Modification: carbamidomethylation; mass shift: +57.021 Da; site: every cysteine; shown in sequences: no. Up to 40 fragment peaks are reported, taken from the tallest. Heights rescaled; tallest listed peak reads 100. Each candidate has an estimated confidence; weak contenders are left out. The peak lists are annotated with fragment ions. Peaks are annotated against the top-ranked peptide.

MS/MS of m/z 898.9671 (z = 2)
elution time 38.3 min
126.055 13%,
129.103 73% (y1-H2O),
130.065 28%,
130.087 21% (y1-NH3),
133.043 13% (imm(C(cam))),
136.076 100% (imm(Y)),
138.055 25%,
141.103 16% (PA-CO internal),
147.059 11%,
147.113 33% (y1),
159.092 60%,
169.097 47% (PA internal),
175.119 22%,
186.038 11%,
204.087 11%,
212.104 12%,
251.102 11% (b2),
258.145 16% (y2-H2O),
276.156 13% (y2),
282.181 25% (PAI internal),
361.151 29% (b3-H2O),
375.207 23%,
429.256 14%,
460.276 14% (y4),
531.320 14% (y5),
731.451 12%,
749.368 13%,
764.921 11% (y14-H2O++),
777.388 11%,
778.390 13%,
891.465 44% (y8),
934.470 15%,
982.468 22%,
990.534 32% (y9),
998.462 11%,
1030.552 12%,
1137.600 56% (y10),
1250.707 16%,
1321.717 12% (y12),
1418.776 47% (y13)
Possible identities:
#1 YSQPAIFVCSLAAIEK	99%
Mods: only the fixed ones; Error: +1.0 ppm; Intensity explained: 64%; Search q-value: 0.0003; Observed mass: 1795.920 Da

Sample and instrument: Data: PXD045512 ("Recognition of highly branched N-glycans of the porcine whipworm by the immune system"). Species sampled: Trichuris suis. SDS-PAGE band excised, reduced, alkylated, in-gel trypsin digestion; nano-LC on Acclaim PepMap C18 (25 cm) with acetonitrile/formic acid gradient; Q Exactive HF Orbitrap, positive mode, top-10 HCD data-dependent acquisition. Proteins were subjected to digestion with trypsin.